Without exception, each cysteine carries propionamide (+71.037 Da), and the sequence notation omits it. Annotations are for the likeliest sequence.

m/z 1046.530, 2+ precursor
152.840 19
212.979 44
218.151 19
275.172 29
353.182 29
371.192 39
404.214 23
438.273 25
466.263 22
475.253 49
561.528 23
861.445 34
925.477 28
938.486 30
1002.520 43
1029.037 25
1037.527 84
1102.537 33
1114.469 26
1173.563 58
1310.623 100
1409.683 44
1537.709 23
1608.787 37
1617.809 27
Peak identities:
- y2, 218.151
- y3, 275.172
- b4-H2O, 353.182
- b4, 371.192
- y4, 404.214
- b5-H2O, 466.263
- y5, 475.253
- y17^2, 861.445
- y19^2, 925.477
- parent-H2O^2, 1037.527
- y11, 1102.537
- y12, 1173.563
- y13, 1310.623
- y14, 1409.683
- y16, 1608.787
- b16, 1617.809
Leading candidate: EIGAIAQVHAENGDLVAEGAK
Probability: 90%
Explained intensity: 72%; Cleavages seen: 11 of 20; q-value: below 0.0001; Protein's organism: Bos taurus; Precursor neutral mass: 2091.045 Da; Residues the ladder does not order: E1-I2, G3-A4, A6-Q7, E11-V16, A20-K21

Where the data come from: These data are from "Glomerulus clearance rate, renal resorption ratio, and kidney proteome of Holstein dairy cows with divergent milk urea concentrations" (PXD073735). Sample organism: Bos taurus. Experimental condition: strain: German Holstein; material: kidney cortex and medulla; medium: total mixed ration, 15% crude protein. The proteins underwent trypsin digestion. Mass spectrometer used: Q Exactive HF.